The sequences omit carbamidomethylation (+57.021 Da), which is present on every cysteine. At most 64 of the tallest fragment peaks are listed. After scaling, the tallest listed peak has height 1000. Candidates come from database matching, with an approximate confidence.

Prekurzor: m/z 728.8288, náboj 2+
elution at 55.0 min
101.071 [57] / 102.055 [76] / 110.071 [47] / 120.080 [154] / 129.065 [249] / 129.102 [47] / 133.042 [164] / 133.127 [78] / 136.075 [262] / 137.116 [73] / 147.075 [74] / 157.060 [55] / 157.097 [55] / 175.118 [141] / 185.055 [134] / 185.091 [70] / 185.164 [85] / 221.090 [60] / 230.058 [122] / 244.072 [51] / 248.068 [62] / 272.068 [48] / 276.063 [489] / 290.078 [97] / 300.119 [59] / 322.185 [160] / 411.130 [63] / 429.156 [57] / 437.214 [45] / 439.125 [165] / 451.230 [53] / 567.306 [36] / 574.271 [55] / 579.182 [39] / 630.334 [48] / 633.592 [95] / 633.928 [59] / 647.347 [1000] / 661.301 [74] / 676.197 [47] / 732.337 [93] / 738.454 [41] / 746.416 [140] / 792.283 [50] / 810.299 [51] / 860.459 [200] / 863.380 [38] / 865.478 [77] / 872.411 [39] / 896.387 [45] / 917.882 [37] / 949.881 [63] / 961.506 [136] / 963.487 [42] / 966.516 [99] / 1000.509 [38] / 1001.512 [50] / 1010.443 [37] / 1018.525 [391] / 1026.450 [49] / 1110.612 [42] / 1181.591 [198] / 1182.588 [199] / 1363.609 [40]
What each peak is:
102.06: E immonium
120.08: F immonium
133.04: a1
136.08: Y immonium
175.12: y1
221.09: int YG
248.07: a2
276.06: b2
322.19: y2
411.13: a3
439.13: b3
451.23: y3
579.18: b5-H2O
647.35: y5
746.42: y6
810.30: b7
860.46: y7
961.51: y8
1000.51: y9-H2O
1018.53: y9
1181.59: y10
1182.59: y10 13C
Hits:
1. CDYGTNVPVEFR (confident, 99%)
Modified residues: only the fixed ones
Precursor mass error: -1.5 ppm
From protein: Zinc finger protein 407 (ZNF407, Q9C0G0)
Location: 1778-1789
Species: Homo sapiens
Precursor neutral mass: 1455.643 Da

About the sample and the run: The sample was obtained from Homo sapiens. Sample conditions: extract: whole proteome; method: triplex SILAC (light/medium/heavy), basic reversed-phase fractionation, Q Exactive; silac mix: light lenalidomide 1 uM, medium lenalidomide 10 uM, heavy DMSO; fraction: 21. The proteins underwent trypsin digestion. Fragmentation by HCD.